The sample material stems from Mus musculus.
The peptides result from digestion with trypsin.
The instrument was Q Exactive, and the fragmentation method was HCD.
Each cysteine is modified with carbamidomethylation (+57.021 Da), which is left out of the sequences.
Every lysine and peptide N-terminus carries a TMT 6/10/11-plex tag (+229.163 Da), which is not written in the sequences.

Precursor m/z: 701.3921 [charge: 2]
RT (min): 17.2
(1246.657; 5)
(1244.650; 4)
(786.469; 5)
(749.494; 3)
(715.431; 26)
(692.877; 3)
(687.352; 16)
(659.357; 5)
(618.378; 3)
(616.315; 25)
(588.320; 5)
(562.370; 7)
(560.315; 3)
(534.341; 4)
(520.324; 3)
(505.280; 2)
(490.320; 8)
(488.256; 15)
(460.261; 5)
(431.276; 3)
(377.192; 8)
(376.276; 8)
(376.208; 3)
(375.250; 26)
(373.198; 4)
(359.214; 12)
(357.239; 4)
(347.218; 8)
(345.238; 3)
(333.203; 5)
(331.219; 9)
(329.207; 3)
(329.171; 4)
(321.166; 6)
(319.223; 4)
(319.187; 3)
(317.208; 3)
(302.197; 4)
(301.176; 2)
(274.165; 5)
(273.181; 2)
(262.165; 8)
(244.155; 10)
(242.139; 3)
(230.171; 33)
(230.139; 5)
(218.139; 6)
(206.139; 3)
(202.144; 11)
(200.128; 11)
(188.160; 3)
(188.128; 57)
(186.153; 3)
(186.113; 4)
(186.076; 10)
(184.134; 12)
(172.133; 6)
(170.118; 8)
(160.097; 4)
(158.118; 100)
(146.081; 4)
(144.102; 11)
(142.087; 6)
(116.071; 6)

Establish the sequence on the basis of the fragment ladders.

Neutral mass 1400.770 Da (precursor m/z 701.3921, 2+).

With water plus a proton (19.018) as the starting point, the y ladder from the C-terminus reads:
y1 376.276: +357.258 = K(+229.16)
y2 490.320: +114.044 = N
y3 618.378: +128.058 = Q
y4 715.431: +97.053 = P
y5 786.469: +71.038 = A
What remains between the final y ion and the whole peptide (MH+)? 615.31 = a gap, left open

Starting from a proton (1.007), the b series reads from the N-terminus:
b1 359.214: +358.207 = E with the terminal +229.16
b2 488.256: +129.042 = E
b3 616.315: +128.059 = Q
b4 687.352: +71.037 = A

Answer: the peptide is EEQAPQNK, with calculated mass 1400.767 Da.

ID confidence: secure, 99%
Fragment annotation:
230.171,intact tag
715.431,y4
616.315,b3
687.352,b4
488.256,b2
359.214,b1
331.219,a1
490.320,y2
376.276,y1
588.320,a3
460.261,a2
659.357,a4
786.469,y5
692.877,parent-NH3^2
618.378,y3